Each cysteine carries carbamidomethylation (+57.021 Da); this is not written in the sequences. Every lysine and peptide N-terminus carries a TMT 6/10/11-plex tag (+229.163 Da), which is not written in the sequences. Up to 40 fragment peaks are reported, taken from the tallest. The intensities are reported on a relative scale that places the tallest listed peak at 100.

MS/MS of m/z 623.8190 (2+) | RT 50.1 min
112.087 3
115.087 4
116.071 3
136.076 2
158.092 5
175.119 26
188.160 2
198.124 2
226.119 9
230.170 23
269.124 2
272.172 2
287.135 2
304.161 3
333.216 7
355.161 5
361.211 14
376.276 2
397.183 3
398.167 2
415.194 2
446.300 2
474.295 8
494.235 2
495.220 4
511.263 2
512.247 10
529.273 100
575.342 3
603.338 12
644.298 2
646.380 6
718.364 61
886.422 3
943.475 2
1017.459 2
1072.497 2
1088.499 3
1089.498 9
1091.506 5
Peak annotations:
imm(R-NH3)	112.087
y1-NH3+	158.092
y1+	175.119
internal-PQ-CO	198.124
internal-PQ	226.119
intact tag	230.170
y2-NH3+	287.135
y2+	304.161
a1+	333.216
internal-PQE	355.161
b1+	361.211
y3-NH3+	415.194
a2+	446.300
b2+	474.295
y4-H2O+	511.263
y4-NH3+	512.247
y4+	529.273
a3+	575.342
b3+	603.338
y5+	644.298
b4+	718.364
y7+	886.422
b6+	943.475
Best match: MLEDPQER
Confidence: very strong
PTMs: only the fixed ones
Monoisotopic mass: 1245.6226 Da
Error: +0.7 ppm
Intensity explained: 85%
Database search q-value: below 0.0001
Taxon: Homo sapiens

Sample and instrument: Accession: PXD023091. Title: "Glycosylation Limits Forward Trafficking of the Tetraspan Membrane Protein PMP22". Biological source: Homo sapiens. Sample conditions: strain: HEK293; material: cell lysate; treatment: anti-myc co-immunoprecipitation (PMP22 bait); extract: anti-myc immunoprecipitate; method: TMT 6-plex, MudPIT LC-MS/MS. Enzymatic digestion was performed using trypsin. The method of fragmentation was HCD.